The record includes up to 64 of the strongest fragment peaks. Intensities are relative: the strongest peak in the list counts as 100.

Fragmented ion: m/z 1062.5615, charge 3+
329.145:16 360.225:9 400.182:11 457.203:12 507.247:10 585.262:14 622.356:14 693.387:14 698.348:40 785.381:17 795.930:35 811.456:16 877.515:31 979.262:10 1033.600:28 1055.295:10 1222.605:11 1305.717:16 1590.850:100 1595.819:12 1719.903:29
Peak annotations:
mz,ion
360.225,y4
622.356,y6 +YV
693.387,y7 +A
877.515,y9 +AL
1033.600,y11 +GV
1305.717,y14 +GNT
1590.850,y17 +PTS
795.930,y17++
1719.903,y18 +E
329.145,b3 +AEQ
400.182,b4 +A
457.203,b5 +G
585.262,b6 +Q
698.348,b7 +I
785.381,b8 +S
1595.819,b16
1222.605,b13-H2O
Possible peptides:
- AEQAGQISPGVTTLIEPTSGNTGVALAYVAAAK (0.90)
Modifications: none
Theoretical neutral mass: 3184.6616 Da
Intensity explained: 90%
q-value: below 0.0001
Taxon: Chlamydomonas reinhardtii
Residues the ladder does not order: A1-Q3, P9-I15, P17-S19, G20-T22, G23-V24, A25-L26, Y28-V29, A30-K33

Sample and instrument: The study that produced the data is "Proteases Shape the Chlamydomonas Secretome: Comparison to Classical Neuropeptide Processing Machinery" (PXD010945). The sample was obtained from Chlamydomonas reinhardtii. Protein digestion was performed with trypsin. The instrument used was Orbitrap Fusion.